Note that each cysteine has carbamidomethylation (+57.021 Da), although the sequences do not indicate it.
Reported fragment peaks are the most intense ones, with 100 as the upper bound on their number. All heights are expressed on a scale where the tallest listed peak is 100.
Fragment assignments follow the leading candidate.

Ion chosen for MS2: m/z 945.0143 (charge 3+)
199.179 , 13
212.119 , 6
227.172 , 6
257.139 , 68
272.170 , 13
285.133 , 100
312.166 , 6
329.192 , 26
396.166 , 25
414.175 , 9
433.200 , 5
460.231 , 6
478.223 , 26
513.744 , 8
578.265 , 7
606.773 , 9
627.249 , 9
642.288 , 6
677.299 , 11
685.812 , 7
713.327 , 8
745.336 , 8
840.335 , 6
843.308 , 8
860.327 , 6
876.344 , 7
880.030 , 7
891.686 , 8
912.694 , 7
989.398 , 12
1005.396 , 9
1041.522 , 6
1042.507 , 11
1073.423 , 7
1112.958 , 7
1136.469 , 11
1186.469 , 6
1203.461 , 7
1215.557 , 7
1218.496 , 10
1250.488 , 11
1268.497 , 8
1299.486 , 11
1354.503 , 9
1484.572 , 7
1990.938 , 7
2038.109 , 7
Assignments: a(2) at 257.14; y(2) at 272.17; b(2) at 285.13; y(3)-NH3 at 312.17; y(3) at 329.19; b(3)-H2O at 396.17; b(3) at 414.18; y(4) at 460.23; b(9)-H3PO4++ at 478.22; b(10)-H3PO4++ at 513.74; b(11)-H3PO4++ at 578.27; b(12)-H3PO4++ at 606.77; b(11)++ at 627.25; b(13)-H3PO4++ at 642.29; b(14)-H3PO4++ at 685.81; y(7) at 843.31; y(9)-H3PO4 at 989.40; y(24)-H3PO4++ at 1299.49; y(12)-H3PO4 at 1354.50
Leading candidate: HFES[+79.9663]TGRASAEGASMM[+15.9949]EDS[+79.9663]SEMGPR
Assignment confidence: low, 50%
Not ruled out: HFESTGRAS[+79.9663]AEGASM[+15.9949]MEDS[+79.9663]SEMGPR (very low, 10%); HFES[+79.9663]TGRASAEGASM[+15.9949]MEDS[+79.9663]SEMGPR (very low, 10%); HFESTGRAS[+79.9663]AEGASM[+15.9949]MEDSS[+79.9663]EMGPR (very low, 10%)
Measured neutral mass: 2832.021 Da

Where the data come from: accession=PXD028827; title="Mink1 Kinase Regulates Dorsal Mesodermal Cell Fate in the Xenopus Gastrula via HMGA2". Material from Xenopus tropicalis was analysed. Experimental condition: material: whole embryo lysate, soluble fraction; genotype: mink1 crispant; treatment: Cas9 with mink1 sgRNA injection; time: stage 12. These spectra were measured on LTQ Orbitrap Elite.